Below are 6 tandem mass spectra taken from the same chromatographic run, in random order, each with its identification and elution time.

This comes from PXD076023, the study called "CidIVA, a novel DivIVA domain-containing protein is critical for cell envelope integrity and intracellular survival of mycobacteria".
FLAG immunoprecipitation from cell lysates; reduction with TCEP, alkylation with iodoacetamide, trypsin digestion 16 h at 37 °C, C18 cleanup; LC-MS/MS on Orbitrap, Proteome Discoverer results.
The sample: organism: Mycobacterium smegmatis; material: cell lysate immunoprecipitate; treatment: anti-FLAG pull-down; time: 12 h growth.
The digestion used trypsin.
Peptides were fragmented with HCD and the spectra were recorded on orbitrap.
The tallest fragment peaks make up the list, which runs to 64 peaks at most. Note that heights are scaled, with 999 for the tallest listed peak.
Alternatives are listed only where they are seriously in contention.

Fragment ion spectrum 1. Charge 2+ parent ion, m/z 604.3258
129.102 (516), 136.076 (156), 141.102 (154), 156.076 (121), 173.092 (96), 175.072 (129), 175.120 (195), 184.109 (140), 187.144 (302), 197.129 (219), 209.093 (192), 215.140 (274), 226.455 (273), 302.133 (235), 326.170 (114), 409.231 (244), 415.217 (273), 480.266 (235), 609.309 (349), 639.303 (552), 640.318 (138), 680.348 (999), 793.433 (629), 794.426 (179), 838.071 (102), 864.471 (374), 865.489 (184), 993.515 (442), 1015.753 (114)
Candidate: LTEALAEAPHR
Chance of being right: 0.99
Also possible: nothing close
Ion assignments: y1+ = 175.120; a2+ = 187.144; b2-H2O+ = 197.129; b2+ = 215.140; internal TEA = 302.133; b3-H2O+ = 326.170; y3+ = 409.231; b4+ = 415.217; y4+ = 480.266; y5+ = 609.309; y6+ = 680.348; y7+ = 793.433; y8+ = 864.471; y9+ = 993.515
Elution time: 18.4 minutes

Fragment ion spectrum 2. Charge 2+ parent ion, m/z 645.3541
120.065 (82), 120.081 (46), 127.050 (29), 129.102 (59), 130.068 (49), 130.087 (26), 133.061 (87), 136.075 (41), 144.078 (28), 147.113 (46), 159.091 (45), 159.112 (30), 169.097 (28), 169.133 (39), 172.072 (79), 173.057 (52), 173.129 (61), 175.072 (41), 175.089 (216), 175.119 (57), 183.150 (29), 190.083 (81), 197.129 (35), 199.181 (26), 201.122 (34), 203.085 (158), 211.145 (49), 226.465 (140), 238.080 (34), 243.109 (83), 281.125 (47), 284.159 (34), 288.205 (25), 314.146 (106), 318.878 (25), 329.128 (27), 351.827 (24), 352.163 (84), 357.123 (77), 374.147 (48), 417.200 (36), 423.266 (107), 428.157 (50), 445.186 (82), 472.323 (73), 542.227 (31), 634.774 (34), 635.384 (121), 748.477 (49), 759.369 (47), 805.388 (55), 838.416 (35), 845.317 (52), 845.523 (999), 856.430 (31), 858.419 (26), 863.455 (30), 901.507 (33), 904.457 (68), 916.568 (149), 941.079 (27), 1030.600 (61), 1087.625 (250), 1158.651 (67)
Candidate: MAGNAPIYAILR
Chance of being right: 0.99
Also possible: nothing close
Ion assignments: imm(Y) = 136.075; internal GN-CO = 144.078; internal AP = 169.097; internal GN = 172.072; a2+ = 175.089; y1+ = 175.119; internal PI-CO = 183.150; b2+ = 203.085; internal PI = 211.145; internal AGN = 243.109; y2+ = 288.205; internal AGNA = 314.146; b4-NH3+ = 357.123; b4+ = 374.147; y7++ = 423.266; b5-NH3+ = 428.157; b5+ = 445.186; y4+ = 472.323; y5+ = 635.384; y6+ = 748.477; y7+ = 845.523; y8+ = 916.568; y9+ = 1030.600; y10+ = 1087.625; y11+ = 1158.651
Elution time: 44.9 minutes

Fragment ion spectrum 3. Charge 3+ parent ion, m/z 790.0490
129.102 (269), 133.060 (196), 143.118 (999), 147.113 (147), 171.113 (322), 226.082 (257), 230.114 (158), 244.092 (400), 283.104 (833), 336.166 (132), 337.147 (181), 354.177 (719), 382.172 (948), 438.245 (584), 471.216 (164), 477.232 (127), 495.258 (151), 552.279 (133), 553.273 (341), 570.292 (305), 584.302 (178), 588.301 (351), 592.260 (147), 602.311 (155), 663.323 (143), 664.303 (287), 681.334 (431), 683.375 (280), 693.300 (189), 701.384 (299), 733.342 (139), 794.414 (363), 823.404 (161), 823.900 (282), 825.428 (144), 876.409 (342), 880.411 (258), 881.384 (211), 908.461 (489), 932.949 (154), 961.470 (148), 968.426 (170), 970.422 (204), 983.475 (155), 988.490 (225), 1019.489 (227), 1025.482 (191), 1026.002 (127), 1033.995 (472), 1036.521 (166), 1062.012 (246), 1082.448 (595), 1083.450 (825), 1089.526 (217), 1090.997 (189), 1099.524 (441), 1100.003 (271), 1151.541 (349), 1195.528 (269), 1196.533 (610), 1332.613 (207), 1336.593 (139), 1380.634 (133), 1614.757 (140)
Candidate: GLMTTIHAYTQDQNLQDGPHK
Chance of being right: 0.99
Also possible: nothing close
Ion assignments: y1-H2O+ = 129.102; a2+ = 143.118; y1+ = 147.113; b2+ = 171.113; internal TQ = 230.114; internal QD = 244.092; y4+ = 438.245; internal DQNL = 471.216; y5+ = 553.273; y6-H2O+ = 663.323; y6-NH3+ = 664.303; y6+ = 681.334; y19+++ = 733.342; y7+ = 794.414; b8+ = 825.428; y15++ = 876.409; y8+ = 908.461; y16++ = 932.949; y17++ = 983.475; b9+ = 988.490; y9-NH3+ = 1019.489; y18-NH3++ = 1025.482; y18++ = 1033.995; y9+ = 1036.521; b10+ = 1089.526; y19-NH3++ = 1090.997; y19++ = 1099.524; y10+ = 1151.541; b12+ = 1332.613; y12+ = 1380.634; y14+ = 1614.757
Elution time: 33.7 minutes

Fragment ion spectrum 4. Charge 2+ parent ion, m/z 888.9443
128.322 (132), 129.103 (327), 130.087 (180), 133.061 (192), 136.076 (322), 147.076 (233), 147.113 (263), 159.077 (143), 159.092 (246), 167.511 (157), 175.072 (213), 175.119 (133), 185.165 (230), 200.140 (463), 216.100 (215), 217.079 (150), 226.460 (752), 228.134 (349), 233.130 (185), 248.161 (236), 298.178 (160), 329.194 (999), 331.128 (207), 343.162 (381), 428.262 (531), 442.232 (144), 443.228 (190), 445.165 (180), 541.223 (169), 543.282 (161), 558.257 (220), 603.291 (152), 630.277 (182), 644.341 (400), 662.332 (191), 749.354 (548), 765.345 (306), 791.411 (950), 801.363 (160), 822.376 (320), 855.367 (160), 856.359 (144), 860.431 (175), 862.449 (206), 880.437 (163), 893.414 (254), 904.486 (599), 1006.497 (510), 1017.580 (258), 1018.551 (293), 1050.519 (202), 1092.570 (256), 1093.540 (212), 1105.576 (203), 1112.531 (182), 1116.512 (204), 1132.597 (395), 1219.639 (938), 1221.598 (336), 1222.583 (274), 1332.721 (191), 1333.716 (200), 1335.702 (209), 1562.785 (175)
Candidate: TNDNLSDLIFTDVPGR
Chance of being right: 0.99
Also possible: nothing close
Ion assignments: y1+ = 175.119; b2+ = 216.100; y3+ = 329.194; b3+ = 331.128; internal DNL = 343.162; y4+ = 428.262; b4+ = 445.165; b5-NH3+ = 541.223; y5+ = 543.282; b5+ = 558.257; y6+ = 644.341; y7+ = 791.411; b8-NH3+ = 856.359; precursor-NH3++ = 880.437; y8+ = 904.486; y9+ = 1017.580; b10-NH3+ = 1116.512; y10+ = 1132.597; y11+ = 1219.639; y12+ = 1332.721; y12+ isotope = 1333.716
Elution time: 49.7 minutes

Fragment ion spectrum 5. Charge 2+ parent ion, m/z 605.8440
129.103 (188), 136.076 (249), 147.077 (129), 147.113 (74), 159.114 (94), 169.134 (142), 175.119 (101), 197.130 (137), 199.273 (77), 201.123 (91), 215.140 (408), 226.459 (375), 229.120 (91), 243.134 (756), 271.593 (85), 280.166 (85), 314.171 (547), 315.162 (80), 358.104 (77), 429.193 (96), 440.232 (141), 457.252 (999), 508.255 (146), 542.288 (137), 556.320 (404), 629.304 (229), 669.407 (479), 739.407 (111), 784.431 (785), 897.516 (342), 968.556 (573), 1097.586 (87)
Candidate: LEALDLVPANR
Chance of being right: 0.99
Also possible: nothing close
Ion assignments: internal VP-CO = 169.134; y1+ = 175.119; internal VP = 197.130; internal LD-CO = 201.123; a2+ = 215.140; internal LD = 229.120; b2+ = 243.134; b3+ = 314.171; y4+ = 457.252; y5+ = 556.320; y6+ = 669.407; y7+ = 784.431; y8+ = 897.516; y9+ = 968.556; y10+ = 1097.586
Elution time: 39.4 minutes

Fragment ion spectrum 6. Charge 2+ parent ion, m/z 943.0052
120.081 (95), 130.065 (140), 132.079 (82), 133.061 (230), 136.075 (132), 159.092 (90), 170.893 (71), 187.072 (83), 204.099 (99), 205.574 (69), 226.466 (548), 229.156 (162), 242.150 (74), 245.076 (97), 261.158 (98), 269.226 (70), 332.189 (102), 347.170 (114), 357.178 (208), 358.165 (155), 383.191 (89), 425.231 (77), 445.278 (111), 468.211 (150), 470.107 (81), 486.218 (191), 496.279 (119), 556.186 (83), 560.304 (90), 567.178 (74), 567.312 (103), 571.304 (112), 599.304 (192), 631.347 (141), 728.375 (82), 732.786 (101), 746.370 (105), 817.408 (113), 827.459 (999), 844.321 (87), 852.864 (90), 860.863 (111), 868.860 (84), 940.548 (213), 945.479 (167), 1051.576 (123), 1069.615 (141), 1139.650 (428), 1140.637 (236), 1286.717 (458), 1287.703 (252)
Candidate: AGLDELFAQIPVADIANK
Chance of being right: 0.99
Also possible: nothing close
Ion assignments: imm(F) = 120.081; internal AD = 187.072; b3+ = 242.150; internal DE = 245.076; y2+ = 261.158; y3+ = 332.189; internal FAQ = 347.170; b4+ = 357.178; internal PVAD = 383.191; y4+ = 445.278; b5-H2O+ = 468.211; b5+ = 486.218; internal PVADI = 496.279; y5+ = 560.304; internal PVADIA = 567.312; b6+ = 599.304; y6+ = 631.347; b7-H2O+ = 728.375; b7+ = 746.370; b8+ = 817.408; y8+ = 827.459; y9+ = 940.548; b9+ = 945.479; y10-NH3+ = 1051.576; y11+ = 1139.650; y12+ = 1286.717
Elution time: 54.7 minutes